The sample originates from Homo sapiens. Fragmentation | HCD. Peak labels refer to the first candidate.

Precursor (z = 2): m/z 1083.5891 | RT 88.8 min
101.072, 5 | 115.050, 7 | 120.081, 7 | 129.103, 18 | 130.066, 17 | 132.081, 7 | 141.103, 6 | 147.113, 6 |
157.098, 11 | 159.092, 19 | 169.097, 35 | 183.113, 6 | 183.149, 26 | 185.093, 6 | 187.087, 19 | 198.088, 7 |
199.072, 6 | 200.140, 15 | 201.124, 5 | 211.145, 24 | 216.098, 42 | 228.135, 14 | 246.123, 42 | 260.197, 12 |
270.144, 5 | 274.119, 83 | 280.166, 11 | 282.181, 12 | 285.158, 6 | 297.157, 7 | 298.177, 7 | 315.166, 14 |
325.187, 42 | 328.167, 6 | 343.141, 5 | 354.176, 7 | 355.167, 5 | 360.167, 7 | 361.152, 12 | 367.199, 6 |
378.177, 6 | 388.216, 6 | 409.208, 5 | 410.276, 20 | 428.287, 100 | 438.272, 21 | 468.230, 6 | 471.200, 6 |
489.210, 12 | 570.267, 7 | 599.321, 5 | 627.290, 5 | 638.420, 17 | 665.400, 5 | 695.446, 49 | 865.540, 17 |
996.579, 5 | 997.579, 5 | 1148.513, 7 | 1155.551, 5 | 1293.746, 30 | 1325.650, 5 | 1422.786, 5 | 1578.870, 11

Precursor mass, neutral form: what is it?
M = (m/z − 1.00728) × 2 = 2165.164 Da.

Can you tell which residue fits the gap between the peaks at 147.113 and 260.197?
The observed gap, 113.084, agrees with the residue mass of leucine or isoleucine (L/I), 113.084.

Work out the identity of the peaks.
147.113: y1, 260.197: y2, 428.287: y4, 638.420: y6, 695.446: y7, 865.540: y9, 996.579: y10, 1293.746: y13, 1422.786: y14, 1578.870: y16, 274.119: b2, 361.152: b3, 489.210: b4, 129.103: y1-H2O, 410.276: y4-H2O, 343.141: b3-H2O, 471.200: b4-H2O, 570.267: b5-H2O, 627.290: b6-H2O, 246.123: a2, 141.103: internal-PA-CO, 157.098: internal-VG, 169.097: internal-PA, 183.113: internal-SI-H2O, 183.149: internal-PI-CO, 185.093: internal-PS, 198.088: internal-SQ-H2O, 200.140: internal-QV-CO, 201.124: internal-SI, 211.145: internal-PI, 216.098: internal-SQ, 228.135: internal-QV, 280.166: internal-PSI-H2O, 282.181: internal-IPA, 285.158: internal-QVG, 297.157: internal-SQV-H2O, 298.177: internal-PSI, 315.166: internal-SQV, 325.187: internal-GIGP, 599.321: internal-PSIMGI, 101.072: imm(Q), 159.092: imm(W), 997.579: y10 iso1

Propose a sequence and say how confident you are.
SWSQVGVEPSIMGIGPIPAIK (99%)

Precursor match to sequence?
Theory gives m/z 1083.5850; the error is then +3.8 ppm.

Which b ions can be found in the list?
b2, b3 and b4.